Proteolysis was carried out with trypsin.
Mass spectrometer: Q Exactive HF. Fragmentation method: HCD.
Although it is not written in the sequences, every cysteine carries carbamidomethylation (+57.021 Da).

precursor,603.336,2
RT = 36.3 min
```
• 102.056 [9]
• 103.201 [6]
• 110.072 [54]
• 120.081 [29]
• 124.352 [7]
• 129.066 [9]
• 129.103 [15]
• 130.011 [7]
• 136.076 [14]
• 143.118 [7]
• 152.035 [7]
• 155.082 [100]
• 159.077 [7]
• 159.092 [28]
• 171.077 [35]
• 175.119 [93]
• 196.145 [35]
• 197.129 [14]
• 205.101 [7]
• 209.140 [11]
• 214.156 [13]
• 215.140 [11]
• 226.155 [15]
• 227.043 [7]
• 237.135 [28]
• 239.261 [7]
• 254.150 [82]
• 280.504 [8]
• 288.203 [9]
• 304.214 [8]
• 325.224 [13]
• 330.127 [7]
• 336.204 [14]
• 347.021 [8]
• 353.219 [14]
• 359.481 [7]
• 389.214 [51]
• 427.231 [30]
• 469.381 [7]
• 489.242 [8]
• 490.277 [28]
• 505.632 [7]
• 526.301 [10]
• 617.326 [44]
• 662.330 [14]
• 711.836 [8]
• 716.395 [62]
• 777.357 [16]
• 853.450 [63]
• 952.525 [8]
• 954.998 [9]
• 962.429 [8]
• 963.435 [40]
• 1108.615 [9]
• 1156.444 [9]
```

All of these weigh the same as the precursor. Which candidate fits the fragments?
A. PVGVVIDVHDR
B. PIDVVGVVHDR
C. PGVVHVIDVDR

C, which is PGVVHVIDVDR. How many b and y ions match? 8 for A, 2 for B and 13 for C.

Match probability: 99%
What each peak is: 175.119 y1, 389.214 y3, 617.326 y5, 716.395 y6, 853.450 y7, 427.231 y7^2, 952.525 y8, 526.301 y9^2, 1108.615 y10, 155.082 b2, 254.150 b3, 353.219 b4, 490.277 b5, 226.155 a3, 325.224 a4, 209.140 int VH-CO, 237.135 int VH, 336.204 int VVH, 110.072 imm. H